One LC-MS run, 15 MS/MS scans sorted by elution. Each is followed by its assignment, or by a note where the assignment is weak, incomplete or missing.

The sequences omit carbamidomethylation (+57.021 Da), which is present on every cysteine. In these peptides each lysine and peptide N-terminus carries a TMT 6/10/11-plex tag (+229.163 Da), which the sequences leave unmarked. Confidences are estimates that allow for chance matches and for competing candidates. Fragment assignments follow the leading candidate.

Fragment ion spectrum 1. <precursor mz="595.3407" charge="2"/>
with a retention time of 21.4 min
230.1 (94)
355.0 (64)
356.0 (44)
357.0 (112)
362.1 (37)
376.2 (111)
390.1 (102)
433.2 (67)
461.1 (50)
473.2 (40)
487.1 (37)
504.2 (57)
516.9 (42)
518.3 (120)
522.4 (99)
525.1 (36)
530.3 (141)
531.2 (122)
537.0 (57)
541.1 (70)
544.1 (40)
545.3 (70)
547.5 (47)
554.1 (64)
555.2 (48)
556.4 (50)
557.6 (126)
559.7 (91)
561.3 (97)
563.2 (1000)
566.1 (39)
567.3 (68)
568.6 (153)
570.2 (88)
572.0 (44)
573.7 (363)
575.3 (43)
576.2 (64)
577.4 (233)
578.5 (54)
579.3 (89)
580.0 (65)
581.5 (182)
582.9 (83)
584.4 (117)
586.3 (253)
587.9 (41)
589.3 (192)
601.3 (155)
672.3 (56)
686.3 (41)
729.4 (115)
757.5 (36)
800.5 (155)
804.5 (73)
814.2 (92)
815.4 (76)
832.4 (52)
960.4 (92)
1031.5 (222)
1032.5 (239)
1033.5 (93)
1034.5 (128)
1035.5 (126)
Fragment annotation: 376.2 (y1+ +K) | 504.2 (y2+ +Q) | 601.3 (y3+ +P) | 672.3 (y4+ +A) | 729.4 (y5+ +G) | 800.5 (y6+ +A) | 390.1 (b1+ +C) | 461.1 (b2+ +A) | 518.3 (b3+ +G) | 589.3 (b4+ +A) | 686.3 (b5+ +P) | 362.1 (a1+) | 433.2 (a2+) | 586.3 (parent-H2O++)
Leading candidate: CAGAPQK, 90%

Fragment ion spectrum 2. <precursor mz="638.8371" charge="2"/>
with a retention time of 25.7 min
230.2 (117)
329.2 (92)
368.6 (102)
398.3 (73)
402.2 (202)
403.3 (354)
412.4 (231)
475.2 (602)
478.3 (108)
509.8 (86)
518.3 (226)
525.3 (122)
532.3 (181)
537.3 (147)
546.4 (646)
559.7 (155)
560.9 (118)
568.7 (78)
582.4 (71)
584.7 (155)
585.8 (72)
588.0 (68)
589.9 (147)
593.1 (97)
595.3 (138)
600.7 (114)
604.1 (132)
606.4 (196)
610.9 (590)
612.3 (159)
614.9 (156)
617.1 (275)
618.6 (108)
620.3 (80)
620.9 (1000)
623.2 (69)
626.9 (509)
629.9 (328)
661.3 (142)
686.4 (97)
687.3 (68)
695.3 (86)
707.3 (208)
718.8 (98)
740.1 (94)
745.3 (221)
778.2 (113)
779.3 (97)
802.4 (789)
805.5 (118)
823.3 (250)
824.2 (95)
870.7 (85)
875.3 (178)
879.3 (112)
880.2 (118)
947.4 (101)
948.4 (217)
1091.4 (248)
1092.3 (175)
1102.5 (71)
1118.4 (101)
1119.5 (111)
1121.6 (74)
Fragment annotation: 475.2 (y4+) | 661.3 (y6+ +AD) | 875.3 (y8+ +LT) | 402.2 (b2+ +GD) | 802.4 (b6+) | 1102.5 (b9+ +TAQ) | 745.3 (y7-NH3+) | 629.9 (parent-H2O++)
Leading candidate: GDLTADTAQR, 60%

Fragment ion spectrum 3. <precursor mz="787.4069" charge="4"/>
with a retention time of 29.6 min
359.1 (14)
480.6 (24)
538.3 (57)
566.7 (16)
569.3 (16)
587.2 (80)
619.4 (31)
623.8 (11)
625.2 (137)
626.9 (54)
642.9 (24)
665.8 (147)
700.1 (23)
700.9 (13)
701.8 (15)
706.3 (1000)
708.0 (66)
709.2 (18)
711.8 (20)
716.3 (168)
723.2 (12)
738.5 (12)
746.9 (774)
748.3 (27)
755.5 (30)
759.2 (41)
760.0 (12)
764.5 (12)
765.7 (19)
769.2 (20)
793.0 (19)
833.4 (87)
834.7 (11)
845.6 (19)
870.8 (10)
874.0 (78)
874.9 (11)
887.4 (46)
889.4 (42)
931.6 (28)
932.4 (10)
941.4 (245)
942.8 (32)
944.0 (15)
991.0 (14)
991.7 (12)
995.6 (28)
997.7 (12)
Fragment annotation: none
Leading candidate: not identified

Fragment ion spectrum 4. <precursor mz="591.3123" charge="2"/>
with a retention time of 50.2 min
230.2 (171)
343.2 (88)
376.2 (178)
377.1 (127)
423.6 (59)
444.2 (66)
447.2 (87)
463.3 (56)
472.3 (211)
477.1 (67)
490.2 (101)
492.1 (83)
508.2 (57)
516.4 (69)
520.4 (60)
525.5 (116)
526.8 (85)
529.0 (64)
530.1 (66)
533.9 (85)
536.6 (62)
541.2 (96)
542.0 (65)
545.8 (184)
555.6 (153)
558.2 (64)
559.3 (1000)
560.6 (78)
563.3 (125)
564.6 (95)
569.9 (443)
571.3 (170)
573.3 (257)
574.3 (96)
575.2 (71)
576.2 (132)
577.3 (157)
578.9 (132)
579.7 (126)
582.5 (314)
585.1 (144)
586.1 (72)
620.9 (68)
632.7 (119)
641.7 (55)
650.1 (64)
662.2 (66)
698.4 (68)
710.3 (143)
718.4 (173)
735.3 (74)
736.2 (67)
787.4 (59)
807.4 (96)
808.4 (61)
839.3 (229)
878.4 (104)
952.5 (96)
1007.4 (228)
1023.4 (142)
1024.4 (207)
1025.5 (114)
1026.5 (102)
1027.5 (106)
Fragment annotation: 710.3 (y5+) | 839.3 (y6+ +E) | 343.2 (b1+ +I) | 472.3 (b2+ +E) | 571.3 (b3+ +V) | 718.4 (b4+ +F) | 878.4 (b5+ +C) | 1007.4 (b6+ +E) | 444.2 (a2+) | 582.5 (parent-H2O++)
Leading candidate: IEVFCER, 40% / LEVFCER, 40%
Leucine and isoleucine cannot be told apart here.

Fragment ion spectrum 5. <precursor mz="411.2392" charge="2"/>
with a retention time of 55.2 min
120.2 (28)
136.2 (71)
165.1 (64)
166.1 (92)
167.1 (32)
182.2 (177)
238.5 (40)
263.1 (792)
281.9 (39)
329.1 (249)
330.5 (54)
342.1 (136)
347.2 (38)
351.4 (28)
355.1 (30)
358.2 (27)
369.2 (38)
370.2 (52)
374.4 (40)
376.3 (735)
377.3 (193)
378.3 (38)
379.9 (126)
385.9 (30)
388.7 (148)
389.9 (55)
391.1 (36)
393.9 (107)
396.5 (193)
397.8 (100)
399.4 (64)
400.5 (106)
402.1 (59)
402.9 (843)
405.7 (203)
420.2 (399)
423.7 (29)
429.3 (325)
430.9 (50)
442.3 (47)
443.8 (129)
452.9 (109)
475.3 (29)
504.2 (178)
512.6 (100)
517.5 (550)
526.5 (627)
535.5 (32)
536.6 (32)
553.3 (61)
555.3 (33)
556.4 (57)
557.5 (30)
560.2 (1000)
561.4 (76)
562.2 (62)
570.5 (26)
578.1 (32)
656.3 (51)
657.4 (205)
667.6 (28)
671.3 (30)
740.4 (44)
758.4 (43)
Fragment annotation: none
Leading candidate: none found

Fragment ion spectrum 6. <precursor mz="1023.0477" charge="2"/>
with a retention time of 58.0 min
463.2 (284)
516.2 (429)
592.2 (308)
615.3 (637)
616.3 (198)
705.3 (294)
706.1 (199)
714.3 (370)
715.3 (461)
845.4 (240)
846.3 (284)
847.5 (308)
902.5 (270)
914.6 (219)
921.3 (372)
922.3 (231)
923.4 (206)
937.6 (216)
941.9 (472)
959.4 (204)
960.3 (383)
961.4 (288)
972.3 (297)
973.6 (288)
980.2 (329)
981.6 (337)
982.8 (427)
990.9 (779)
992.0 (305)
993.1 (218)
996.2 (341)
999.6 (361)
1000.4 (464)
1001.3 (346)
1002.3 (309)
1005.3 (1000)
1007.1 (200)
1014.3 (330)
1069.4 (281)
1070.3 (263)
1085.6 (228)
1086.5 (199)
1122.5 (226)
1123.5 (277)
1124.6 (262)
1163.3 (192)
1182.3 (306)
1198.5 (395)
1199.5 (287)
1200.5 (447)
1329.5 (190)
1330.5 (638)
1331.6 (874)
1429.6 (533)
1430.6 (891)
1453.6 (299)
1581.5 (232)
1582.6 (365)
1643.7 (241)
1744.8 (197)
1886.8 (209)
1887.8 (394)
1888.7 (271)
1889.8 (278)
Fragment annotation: none
Leading candidate: unassigned

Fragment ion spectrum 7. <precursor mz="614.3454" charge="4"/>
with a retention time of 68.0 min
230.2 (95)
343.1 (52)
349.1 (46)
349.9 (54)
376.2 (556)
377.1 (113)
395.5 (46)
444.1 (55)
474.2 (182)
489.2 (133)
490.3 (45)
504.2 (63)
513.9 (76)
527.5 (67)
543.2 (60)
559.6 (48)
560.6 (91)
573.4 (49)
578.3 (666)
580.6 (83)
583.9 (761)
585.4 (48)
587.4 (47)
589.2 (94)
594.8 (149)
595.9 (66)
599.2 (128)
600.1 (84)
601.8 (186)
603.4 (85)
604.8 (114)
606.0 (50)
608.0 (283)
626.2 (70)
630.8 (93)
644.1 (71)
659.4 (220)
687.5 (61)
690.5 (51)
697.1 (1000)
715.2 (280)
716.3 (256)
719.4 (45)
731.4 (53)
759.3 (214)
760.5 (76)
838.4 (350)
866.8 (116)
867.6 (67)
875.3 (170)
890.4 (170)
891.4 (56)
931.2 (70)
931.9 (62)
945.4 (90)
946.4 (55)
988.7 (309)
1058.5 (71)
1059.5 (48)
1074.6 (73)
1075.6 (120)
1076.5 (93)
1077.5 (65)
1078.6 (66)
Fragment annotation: none
Leading candidate: no confident match

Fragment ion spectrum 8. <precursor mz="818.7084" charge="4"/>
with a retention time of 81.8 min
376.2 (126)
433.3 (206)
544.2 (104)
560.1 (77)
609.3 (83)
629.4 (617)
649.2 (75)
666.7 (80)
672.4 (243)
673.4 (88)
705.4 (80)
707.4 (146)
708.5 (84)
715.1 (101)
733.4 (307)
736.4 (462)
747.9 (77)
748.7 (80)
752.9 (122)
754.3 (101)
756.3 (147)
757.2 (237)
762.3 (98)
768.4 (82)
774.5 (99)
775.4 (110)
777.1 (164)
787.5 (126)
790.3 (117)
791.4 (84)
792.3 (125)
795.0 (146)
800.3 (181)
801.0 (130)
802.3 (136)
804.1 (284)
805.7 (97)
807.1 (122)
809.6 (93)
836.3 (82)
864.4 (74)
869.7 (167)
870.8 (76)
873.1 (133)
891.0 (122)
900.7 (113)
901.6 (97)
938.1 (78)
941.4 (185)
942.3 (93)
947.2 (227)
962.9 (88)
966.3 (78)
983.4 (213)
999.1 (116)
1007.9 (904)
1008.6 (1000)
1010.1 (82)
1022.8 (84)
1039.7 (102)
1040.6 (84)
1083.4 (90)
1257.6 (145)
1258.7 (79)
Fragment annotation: 376.2 (y1+ +K) | 433.3 (y2+ +G) | 649.2 (y4+ +SE) | 966.3 (y7+ +VFA) | 1257.6 (y10+ +PPP) | 629.4 (y10++) | 836.3 (y12++ +GK) | 736.4 (b11++) | 801.0 (b12++ +E) | 1008.6 (b14++ +GK) | 544.2 (y3-H2O+) | 999.1 (b14-H2O++) | 1258.7 (y10+ 13C)
Leading candidate: IPLFNTDVDNLEGKPPPVFASEGK, 85%

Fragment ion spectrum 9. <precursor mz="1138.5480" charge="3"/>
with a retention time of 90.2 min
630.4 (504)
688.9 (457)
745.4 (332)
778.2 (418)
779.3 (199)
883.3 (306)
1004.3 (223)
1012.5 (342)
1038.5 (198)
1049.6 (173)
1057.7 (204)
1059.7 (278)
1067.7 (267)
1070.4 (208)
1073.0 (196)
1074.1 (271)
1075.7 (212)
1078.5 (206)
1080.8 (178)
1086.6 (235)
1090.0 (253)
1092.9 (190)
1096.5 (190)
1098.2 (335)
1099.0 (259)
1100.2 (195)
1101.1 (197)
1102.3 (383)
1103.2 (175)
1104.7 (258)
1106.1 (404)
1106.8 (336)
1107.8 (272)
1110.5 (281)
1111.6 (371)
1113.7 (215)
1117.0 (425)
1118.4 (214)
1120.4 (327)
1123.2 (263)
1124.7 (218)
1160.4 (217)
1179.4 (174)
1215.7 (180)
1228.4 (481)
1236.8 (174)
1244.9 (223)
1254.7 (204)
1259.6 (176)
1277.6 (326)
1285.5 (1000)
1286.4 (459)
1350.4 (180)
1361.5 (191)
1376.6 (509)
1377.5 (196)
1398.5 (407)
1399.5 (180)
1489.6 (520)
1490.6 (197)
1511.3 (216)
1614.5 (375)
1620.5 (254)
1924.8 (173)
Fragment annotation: 883.3 (y6+) | 1012.5 (y7+ +E) | 1228.4 (y9+ +SE) | 1285.5 (y10+ +G) | 1398.5 (y11+ +I) | 1614.5 (y13+ +SE) | 1924.8 (y15+ +FY) | 1118.4 (y18++ +VVI) | 1511.3 (y26++) | 778.2 (b5+) | 1004.3 (b7+ +PE) | 1277.6 (b10+ +SSV) | 1376.6 (b11+ +V) | 688.9 (b11++) | 1489.6 (b12+ +I) | 745.4 (b12++) | 1620.5 (b26++) | 1160.4 (b9-H2O+) | 1259.6 (b10-H2O+) | 779.3 (b5+ 13C) | 1286.4 (y10+ 13C) | 1377.5 (b11+ 13C) | 1399.5 (y11+ 13C) | 1490.6 (b12+ 13C)
Leading candidate: YPSSNPESSVVIFYSEIGSEEFYNFHR, 98%

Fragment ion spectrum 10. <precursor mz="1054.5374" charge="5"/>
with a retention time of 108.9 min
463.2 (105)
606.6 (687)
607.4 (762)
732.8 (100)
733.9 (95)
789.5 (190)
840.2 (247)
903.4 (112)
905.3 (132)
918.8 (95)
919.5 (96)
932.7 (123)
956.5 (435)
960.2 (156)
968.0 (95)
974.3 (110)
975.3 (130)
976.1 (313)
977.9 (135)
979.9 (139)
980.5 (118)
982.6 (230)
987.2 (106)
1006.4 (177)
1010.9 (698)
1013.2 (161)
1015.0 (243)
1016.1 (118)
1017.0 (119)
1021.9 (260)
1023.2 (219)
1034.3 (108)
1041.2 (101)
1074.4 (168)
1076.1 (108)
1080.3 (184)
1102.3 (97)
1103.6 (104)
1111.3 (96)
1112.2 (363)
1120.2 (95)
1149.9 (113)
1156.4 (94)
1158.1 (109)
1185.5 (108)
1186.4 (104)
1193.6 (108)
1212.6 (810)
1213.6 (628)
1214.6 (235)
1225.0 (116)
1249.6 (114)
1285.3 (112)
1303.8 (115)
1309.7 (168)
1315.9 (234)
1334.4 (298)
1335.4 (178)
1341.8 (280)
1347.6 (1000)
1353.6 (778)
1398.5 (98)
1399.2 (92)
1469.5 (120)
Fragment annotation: none
Leading candidate: no reliable match

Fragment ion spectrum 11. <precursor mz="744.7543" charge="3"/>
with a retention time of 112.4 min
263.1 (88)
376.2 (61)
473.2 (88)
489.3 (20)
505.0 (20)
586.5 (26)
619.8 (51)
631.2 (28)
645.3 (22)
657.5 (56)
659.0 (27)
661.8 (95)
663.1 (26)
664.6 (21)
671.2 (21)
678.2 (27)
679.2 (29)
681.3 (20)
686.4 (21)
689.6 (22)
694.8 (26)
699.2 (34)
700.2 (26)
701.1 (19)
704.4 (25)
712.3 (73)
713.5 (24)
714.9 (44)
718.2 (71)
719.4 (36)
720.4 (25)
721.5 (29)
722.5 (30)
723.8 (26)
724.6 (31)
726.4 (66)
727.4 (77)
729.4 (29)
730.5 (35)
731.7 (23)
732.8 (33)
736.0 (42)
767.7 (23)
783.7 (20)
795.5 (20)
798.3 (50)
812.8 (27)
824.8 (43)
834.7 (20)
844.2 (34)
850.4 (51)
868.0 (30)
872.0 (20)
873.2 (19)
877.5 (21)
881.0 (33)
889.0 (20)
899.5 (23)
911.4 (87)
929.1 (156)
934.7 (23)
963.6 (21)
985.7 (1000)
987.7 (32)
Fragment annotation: none
Leading candidate: no confident match

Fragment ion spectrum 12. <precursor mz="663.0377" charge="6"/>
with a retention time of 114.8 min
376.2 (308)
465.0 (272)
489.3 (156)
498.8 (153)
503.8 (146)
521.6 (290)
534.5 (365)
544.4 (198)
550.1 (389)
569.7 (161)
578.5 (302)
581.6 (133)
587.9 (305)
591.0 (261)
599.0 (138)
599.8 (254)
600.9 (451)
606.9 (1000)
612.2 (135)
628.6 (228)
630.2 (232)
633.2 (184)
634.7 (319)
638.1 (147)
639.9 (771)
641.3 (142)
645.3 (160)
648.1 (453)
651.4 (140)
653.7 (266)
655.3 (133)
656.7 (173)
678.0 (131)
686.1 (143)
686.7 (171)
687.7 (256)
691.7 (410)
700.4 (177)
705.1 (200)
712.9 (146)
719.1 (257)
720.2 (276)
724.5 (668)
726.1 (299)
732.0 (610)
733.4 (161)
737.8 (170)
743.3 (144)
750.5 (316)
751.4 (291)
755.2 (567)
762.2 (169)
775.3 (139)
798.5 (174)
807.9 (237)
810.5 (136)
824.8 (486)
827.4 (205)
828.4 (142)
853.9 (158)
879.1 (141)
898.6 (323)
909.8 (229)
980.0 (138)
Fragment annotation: none
Leading candidate: none found

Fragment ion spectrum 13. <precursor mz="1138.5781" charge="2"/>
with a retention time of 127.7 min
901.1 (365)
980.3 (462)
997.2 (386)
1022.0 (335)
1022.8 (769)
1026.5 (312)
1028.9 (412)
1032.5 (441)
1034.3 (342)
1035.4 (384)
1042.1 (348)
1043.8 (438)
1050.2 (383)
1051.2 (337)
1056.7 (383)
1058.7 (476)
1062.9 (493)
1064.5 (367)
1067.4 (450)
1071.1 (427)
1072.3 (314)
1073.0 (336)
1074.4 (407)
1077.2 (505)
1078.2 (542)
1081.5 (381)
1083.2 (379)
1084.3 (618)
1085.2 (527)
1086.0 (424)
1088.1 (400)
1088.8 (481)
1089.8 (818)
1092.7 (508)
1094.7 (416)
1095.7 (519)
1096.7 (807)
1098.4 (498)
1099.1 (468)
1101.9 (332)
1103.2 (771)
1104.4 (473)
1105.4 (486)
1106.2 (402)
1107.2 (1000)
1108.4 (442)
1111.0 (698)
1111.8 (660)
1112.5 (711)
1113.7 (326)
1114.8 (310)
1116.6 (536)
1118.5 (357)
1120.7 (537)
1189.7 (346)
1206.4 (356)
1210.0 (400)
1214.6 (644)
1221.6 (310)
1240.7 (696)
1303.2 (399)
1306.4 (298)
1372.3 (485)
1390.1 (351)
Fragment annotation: none
Leading candidate: none found

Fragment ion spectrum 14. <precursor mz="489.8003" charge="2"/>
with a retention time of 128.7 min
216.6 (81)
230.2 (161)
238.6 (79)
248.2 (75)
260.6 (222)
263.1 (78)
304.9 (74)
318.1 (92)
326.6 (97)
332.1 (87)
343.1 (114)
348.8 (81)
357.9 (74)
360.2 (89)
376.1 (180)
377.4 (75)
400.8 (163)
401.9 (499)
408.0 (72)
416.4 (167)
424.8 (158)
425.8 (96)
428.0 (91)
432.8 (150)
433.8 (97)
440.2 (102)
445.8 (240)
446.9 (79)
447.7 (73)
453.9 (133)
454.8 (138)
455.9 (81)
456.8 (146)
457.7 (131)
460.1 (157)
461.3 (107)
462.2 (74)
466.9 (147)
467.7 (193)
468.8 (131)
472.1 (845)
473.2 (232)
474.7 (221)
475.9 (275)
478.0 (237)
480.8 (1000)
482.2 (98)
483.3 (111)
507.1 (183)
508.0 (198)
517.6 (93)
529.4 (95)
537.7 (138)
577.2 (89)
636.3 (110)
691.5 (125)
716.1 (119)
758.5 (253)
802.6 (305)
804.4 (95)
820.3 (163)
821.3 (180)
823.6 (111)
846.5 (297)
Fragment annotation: 401.9 (y4+) | 636.3 (y6+ +YA) | 343.1 (b1+ +L) | 577.2 (b3+ +YA) | 804.4 (b6+ +IGG) | 480.8 (parent-H2O++)
Leading candidate: LYAIGGR, 15% / LYALGGR, 15% / IYALGGR, 15%
Leucine and isoleucine cannot be told apart here.

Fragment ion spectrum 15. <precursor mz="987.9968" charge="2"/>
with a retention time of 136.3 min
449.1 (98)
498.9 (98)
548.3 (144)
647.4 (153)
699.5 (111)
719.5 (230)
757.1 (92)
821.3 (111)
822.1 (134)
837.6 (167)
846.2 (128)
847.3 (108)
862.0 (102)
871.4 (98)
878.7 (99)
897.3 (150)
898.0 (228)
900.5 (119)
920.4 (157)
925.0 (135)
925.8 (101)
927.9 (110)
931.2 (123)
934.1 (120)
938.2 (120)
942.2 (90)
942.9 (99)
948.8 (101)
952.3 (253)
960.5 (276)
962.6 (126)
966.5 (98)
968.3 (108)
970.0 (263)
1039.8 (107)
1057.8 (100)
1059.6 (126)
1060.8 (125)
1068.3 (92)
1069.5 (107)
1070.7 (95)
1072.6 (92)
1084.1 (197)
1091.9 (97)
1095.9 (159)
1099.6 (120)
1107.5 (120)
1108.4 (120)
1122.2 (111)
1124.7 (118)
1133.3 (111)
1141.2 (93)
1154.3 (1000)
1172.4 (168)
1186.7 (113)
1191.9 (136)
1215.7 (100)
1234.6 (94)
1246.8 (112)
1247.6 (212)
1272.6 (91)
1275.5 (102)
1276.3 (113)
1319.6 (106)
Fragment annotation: none
Leading candidate: no reliable match

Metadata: The specimen is from Sus scrofa domesticus. Experimental condition: material: lung tissue; tmt mix: control and hydrogen sulfide inhalation lung samples; fraction: fraction 4. The protease here was trypsin. Mass spectrometer: Orbitrap Fusion Lumos. Fragmentation method: CID. Fragments were measured at unit resolution, so match them within 0.5 m/z.